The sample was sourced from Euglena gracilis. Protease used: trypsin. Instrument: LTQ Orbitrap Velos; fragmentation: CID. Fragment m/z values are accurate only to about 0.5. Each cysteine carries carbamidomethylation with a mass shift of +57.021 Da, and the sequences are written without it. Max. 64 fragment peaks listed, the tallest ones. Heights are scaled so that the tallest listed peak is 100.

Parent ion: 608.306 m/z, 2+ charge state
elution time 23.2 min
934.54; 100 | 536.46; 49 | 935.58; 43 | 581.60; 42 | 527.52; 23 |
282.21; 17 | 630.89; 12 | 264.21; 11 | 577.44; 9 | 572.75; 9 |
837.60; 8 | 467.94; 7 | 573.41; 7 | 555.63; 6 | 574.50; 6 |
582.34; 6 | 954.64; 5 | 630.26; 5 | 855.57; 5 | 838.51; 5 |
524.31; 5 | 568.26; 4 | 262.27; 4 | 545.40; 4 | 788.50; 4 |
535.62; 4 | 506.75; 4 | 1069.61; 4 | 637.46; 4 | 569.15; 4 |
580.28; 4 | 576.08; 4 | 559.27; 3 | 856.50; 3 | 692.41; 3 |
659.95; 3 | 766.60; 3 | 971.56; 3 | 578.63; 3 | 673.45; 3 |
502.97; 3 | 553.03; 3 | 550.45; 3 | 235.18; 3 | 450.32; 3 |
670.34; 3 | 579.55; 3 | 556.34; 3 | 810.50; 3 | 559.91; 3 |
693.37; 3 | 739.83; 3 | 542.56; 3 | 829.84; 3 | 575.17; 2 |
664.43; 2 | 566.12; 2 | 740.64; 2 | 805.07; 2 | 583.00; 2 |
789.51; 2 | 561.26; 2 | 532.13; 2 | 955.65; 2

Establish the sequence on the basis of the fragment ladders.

The 2+ precursor at m/z 608.306 corresponds to a neutral mass of 1214.597 Da.

y ions in order from the C-terminus, measured from water plus a proton (19.018):
y2 262.27: +243.25 = a gap that fits D + K/Q, or E + N, or G + W, or R + S (order open)
y4 524.31: +262.04 = a gap that fits D + F, or D + M(+15.99), or M + M, or V + Y (order open)
y5 637.46: +113.15 = L/I
y6 766.60: +129.14 = E
y7 837.60: +71.00 = A
y8 934.54: +96.94 = P
Last y ion to whole peptide (MH+): 281.06 = an open gap

The b ladder begins at 1.007 (a proton) and is read from the N-terminus:
b(n) 282.21: +281.20 = an open gap
b(n) 450.32: +168.11 = a gap that fits A + P (order open)
b(n) 692.41: +242.09 = a gap that fits E + L/I, or K/Q + N (order open)
b(n) 855.57: +163.16 = Y
b(n) 954.64: +99.07 = V
b(n) 1069.61: +114.97 = D
Last b ion to MH+ minus water: 127.98 = K/Q

The steps fix <281.20>PAELYVD(K/Q), where a mass stands for residues that they leave open. Leu and Ile weigh the same, so both are written L.

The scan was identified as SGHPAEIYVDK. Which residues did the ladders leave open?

Gap 281.20 -> SGH (281.112)
Calculated mass 1214.593 Da; observed 1214.597 Da.

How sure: almost certain, 99%
Ions assigned:
ion	m/z
y8	934.54
y9^2	536.46
y8+i	935.58
y9-18^2	527.52
b3	282.21
b3-18	264.21
y7	837.60
b9	954.64
b8	855.57
y7+i	838.51
y4	524.31
y2	262.27
b10	1069.61
y5	637.46
b7	692.41
y6	766.60
b5	450.32
b6-18	561.26
b9+i	955.65